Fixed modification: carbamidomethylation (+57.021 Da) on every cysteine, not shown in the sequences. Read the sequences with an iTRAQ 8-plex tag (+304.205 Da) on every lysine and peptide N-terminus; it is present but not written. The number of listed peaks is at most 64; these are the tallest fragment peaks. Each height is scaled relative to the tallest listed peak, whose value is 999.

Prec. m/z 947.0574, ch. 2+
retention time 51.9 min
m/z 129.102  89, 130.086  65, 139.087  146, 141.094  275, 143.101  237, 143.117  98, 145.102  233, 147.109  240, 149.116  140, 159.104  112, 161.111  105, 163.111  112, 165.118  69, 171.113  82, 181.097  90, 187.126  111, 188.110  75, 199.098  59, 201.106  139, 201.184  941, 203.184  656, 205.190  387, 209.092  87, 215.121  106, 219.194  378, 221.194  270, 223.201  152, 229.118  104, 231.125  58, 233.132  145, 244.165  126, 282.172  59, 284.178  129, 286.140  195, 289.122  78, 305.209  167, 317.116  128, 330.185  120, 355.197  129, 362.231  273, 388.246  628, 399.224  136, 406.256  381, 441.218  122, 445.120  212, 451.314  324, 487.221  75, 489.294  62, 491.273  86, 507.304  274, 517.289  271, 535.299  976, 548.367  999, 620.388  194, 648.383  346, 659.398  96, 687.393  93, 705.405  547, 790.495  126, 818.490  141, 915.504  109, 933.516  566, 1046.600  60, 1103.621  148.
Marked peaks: 548.367 (y2) | 535.299 (b2) | 933.516 (b6) | 705.405 (b4) | 406.256 (b1) | 648.383 (b3) | 451.314 (y1) | 507.304 (a2) | 517.289 (b2-H2O) | 286.140 (int. GLD) | 620.388 (a3) | 305.209 (cleaved tag) | 1103.621 (b8) | 818.490 (b5) | 399.224 (int. LGLD) | 790.495 (y4) | 915.504 (b6-H2O) | 659.398 (y3-H2O) | 687.393 (b4-H2O) | 1046.600 (b7)
Assignment: TELGLDLGLEPK [99%]
Formula: C71[13C]14H145N19[15N]2O26 | Theoretical neutral mass: 1892.1080 Da | Explained intensity: 43% | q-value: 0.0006 | From protein: Protein LYRIC (Mtdh, Q9Z1W6) | Position in protein: 34-45 | Observed mass: 1892.100 Da | Order not fixed by the main ion series: L9-E10

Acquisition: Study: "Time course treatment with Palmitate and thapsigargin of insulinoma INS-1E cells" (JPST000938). The specimen is from Rattus rattus. Digestion: trypsin. The instrument in this experiment was LTQ Orbitrap Velos; ions were fragmented by HCD.